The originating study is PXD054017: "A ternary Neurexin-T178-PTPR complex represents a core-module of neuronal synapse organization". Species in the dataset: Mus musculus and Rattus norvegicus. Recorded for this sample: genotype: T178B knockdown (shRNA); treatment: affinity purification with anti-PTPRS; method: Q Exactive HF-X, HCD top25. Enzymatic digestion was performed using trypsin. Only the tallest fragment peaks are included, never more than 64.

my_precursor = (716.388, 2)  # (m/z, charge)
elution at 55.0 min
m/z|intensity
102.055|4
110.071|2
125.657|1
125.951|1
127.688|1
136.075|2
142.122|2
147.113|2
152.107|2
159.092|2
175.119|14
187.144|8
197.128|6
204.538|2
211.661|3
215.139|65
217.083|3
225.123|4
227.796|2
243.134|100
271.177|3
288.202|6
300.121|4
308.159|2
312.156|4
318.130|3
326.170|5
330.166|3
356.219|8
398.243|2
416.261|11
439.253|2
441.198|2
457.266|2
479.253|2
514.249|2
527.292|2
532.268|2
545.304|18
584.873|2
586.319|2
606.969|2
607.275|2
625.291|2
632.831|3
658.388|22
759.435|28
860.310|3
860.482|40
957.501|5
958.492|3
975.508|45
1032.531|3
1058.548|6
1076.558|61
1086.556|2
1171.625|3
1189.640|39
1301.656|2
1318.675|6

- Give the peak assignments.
  * 175.12 = y1
* 288.20 = y2
* 416.26 = y3
* 545.30 = y4
* 658.39 = y5
* 759.44 = y6
* 860.48 = y7
* 975.51 = y8
* 1076.56 = y9
* 1189.64 = y10
* 1318.68 = y11
* 243.13 = b2
* 356.22 = b3
* 457.27 = b4
* 271.18 = y2-NH3
* 527.29 = y4-H2O
* 957.50 = y8-H2O
* 958.49 = y8-NH3
* 479.25 = y8-H2O(2+)
* 1058.55 = y9-H2O
* 1171.63 = y10-H2O
* 586.32 = y10-H2O(2+)
* 1301.66 = y11-NH3
* 225.12 = b2-H2O
* 439.25 = b4-H2O
* 215.14 = a2
* 217.08 = internal TD
* 300.12 = internal TDT-H2O
* 312.16 = internal LTD-H2O
* 318.13 = internal TDT
* 330.17 = internal LTD
* 102.06 = E immonium

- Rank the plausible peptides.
  * IELTDTTLEQIR, probability 99%

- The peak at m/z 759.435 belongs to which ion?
  Peak m/z 759.435 -> y6: the last 6 residues (TLEQIR), charge 1+.

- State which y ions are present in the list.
  y1, y2, y3, y4, y5, y6, y7, y8, y9, y10 and y11.

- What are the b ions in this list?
  b2, b3 and b4.

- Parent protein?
  Transmembrane protein 132A (Tmem132a, Q922P8, Mus musculus), residues 495 to 506 (not unique: other genes encoding it, 2).